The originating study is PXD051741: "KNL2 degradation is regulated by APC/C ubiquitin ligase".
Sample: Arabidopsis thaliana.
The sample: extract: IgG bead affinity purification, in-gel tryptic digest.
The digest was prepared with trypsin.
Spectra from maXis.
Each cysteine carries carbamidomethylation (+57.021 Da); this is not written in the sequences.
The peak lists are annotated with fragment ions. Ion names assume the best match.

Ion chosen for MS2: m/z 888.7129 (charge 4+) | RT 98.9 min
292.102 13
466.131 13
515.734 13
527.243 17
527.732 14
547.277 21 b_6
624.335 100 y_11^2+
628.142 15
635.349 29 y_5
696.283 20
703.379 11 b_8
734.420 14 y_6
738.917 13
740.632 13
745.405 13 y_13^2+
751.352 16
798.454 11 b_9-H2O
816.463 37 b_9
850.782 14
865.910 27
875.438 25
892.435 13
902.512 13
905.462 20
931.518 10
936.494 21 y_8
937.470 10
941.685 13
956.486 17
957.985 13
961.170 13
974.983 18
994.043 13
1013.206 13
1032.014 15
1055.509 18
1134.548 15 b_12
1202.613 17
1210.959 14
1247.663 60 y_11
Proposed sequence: YGAALAVGISCAGTGLSEAISLLEPLTSDVVDFVR, 90%
Formula: C157H255N39O52S
Theoretical neutral mass: 3550.8229 Da
Precursor mass error: -0.1 ppm
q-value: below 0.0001
Observed mass: 3550.822 Da